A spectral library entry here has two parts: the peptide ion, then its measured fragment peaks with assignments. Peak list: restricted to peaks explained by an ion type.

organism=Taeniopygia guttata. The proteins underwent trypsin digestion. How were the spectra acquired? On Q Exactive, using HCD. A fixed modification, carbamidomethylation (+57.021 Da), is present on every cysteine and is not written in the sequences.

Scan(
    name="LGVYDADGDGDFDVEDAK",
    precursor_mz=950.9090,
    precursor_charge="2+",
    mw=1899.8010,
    msms=[(136.0757,100,"immonium Y"),(143.1185,8,"a2"),(147.1130,33,"y1"),(157.0977,8,"internal GV"),(171.1128,47,"b2"),(218.1493,42,"y2"),(235.1437,24,"internal VY-CO"),(251.1019,10,"internal YD-CO"),(263.1383,10,"internal VY"),(270.1806,84,"b3"),(279.0975,54,"internal YD"),(320.1603,9,"internal GVY"),(333.1756,37,"y3"),(378.1646,8,"internal VYD"),(462.2163,33,"y4"),(465.1587,12,"internal YDAD"),(530.2590,12,"b5-H2O"),(548.2704,9,"b5"),(561.2866,40,"y5"),(676.3141,14,"y6"),(823.3802,34,"y7"),(906.3804,9,"b9"),(938.4130,10,"y8"),(995.4283,58,"y9"),(1110.4517,9,"y10"),(1167.4751,88,"y11"),(1282.5126,56,"y12"),(1353.5447,56,"y13"),(1468.5708,60,"y14"),(1631.6259,14,"y15")]
)
Confidence in the match: 99%

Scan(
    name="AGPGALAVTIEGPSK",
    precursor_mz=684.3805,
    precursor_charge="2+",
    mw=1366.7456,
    msms=[(101.0711,36,"a2"),(102.0551,30,"immonium E"),(129.0657,19,"b2"),(129.1024,78,"y1-H2O"),(130.0865,41,"y1-NH3"),(147.1126,48,"y1"),(212.1019,11,"internal GPG"),(226.1185,66,"b3"),(283.1399,30,"b4"),(326.1807,26,"a5"),(339.2012,24,"internal PGAL"),(354.1765,53,"b5"),(388.2194,55,"y4"),(410.2392,17,"internal PGALA"),(439.2640,20,"a6"),(467.2592,11,"b6"),(517.2601,21,"y5"),(630.3462,10,"y6"),(731.3956,52,"y7"),(901.4987,100,"y9"),(1014.5875,60,"y10"),(1085.6166,11,"y11"),(1142.6422,21,"y12")]
)
Confidence in the match: 99%

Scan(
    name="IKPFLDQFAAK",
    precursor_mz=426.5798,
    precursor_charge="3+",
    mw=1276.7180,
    msms=[(101.0713,8,"immonium Q"),(101.1078,2,"immonium K"),(120.0810,51,"immonium F"),(129.1024,100,"y1-H2O"),(130.0864,15,"y1-NH3"),(147.1127,26,"y1"),(200.1394,3,"y2-H2O"),(201.1238,2,"y2-NH3"),(218.1508,20,"y2"),(225.1598,2,"b2-NH3"),(242.1857,5,"b2"),(289.1870,16,"y3"),(290.1504,1,"internal FAA"),(347.1689,1,"internal QFA"),(358.2112,4,"internal PFL"),(373.2234,3,"internal KPF"),(391.1589,3,"internal DQF"),(436.2566,13,"y4"),(462.1957,1,"internal DQFA"),(473.2397,10,"internal PFLD"),(486.3084,2,"b4"),(547.2870,10,"y5-NH3"),(564.3140,5,"y5"),(679.3470,8,"y6"),(792.4241,5,"y7"),(939.4942,4,"y8")]
)
Confidence in the match: 99%